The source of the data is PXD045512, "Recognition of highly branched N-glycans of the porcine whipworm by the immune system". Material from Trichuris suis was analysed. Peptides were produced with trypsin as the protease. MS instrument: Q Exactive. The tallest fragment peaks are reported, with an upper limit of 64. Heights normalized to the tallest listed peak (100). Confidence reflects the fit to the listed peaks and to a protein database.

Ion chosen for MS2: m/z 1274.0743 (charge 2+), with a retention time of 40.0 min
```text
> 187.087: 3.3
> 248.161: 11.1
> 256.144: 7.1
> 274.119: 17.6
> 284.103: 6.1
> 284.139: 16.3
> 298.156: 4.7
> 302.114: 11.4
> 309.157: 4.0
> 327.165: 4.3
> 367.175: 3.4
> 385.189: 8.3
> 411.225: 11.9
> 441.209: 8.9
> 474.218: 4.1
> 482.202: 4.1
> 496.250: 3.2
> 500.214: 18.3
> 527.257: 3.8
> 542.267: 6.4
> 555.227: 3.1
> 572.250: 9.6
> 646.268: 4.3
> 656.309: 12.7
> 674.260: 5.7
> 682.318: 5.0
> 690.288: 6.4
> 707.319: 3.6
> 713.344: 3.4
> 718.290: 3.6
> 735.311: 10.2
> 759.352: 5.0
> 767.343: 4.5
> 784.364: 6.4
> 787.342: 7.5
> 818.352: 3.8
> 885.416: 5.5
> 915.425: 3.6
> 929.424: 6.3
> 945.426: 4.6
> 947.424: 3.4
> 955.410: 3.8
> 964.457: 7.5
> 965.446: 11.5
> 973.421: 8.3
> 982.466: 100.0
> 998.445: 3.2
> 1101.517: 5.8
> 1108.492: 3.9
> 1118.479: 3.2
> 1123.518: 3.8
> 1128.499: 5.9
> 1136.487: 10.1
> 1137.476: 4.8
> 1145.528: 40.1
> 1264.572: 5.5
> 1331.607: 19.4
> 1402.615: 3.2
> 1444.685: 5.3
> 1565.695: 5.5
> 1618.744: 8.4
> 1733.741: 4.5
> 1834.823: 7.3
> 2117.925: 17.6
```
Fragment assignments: 248.161 -> y2 +TK, 411.225 -> y3 +Y, 542.267 -> y4 +M, 656.309 -> y5 +N, 784.364 -> y6 +Q, 885.416 -> y7 +T, 982.466 -> y8 +P, 1145.528 -> y9 +Y, 1331.607 -> y10 +W, 1444.685 -> y11 +L, 1618.744 -> y12 +C(pam), 1733.741 -> y13 +D, 1834.823 -> y14 +T, 2117.925 -> y16 +PW, 1123.518 -> y17^2+ +K, 302.114 -> b2 +DW, 527.257 -> b4 +KP, 713.344 -> b5 +W, 929.424 -> b7 +TD, 1402.615 -> b10 +C(pam)LW, 1565.695 -> b11 +Y, 767.343 -> y6-NH3, 964.457 -> y8-H2O, 965.446 -> y8-NH3, 1128.499 -> y9-NH3, 284.103 -> b2-H2O, 274.119 -> a2, 256.144 -> int PW-CO, 284.139 -> int PW, 309.157 -> int PTQ-H2O, 327.165 -> int PTQ, 367.175 -> int PWT-H2O, 385.189 -> int PWT, 441.209 -> int PTQN, 474.218 -> int C(pam)LW, 500.214 -> int PWTD, 572.250 -> int PTQNM, 674.260 -> int PWTDC(pam), 735.311 -> int PTQNMY, 787.342 -> int PWTDC(pam)L
Peptide: DWKPWTDC(pam)LWYPTQNMYTK
Probability correct: 90%
Mods: propionamide on C8; Monoisotopic mass: 2546.1399 Da; Precursor mass error: -2.3 ppm; Intensity explained: 80%; Bonds covered: 16 of 18; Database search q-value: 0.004; Order not fixed by the main ion series: D1-W2, T18-K19